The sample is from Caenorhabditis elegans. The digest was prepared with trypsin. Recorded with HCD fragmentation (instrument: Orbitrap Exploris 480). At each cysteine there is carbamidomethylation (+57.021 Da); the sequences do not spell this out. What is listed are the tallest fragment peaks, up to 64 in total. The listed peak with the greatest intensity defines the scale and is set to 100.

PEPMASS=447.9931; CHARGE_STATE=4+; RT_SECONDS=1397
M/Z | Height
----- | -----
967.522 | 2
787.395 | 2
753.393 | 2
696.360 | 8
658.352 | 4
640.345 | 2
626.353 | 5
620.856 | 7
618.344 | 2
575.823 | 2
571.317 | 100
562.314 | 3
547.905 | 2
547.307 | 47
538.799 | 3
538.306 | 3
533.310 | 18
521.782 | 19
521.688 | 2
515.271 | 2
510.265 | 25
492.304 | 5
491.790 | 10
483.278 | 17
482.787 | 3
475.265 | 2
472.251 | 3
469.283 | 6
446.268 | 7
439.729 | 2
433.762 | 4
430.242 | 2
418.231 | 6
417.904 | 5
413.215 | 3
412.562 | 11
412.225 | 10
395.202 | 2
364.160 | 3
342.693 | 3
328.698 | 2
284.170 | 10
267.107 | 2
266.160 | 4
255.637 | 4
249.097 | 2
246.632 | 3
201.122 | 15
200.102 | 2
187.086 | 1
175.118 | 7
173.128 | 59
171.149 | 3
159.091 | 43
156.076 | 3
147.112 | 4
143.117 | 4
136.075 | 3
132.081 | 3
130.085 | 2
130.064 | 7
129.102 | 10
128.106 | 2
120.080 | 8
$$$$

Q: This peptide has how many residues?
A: It has 14 residues.

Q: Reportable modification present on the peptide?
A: None to report.

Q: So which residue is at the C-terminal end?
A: The residue is lysine (K).

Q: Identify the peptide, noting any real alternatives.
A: EIRREPLAQWPEHK
Estimated probability: 99%

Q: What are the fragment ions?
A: y1 at 147.112, y2 at 284.170, y3 at 413.215, y4 at 510.265, y4(2+) at 255.637, b5(2+) at 342.693, b8(2+) at 483.278, b9(2+) at 547.307, b10(2+) at 640.345, b12(2+) at 753.393, y1-H2O at 129.102, y1-NH3 at 130.085, y2-H2O at 266.160, y3-H2O at 395.202, y4-H2O(2+) at 246.632, b4-NH3 at 538.306, b9-NH3(2+) at 538.799, internal-PEH at 364.160, imm(W) at 159.091

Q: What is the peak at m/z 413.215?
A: m/z 413.215, ion y3, the last 3 residues (EHK), charge 1+.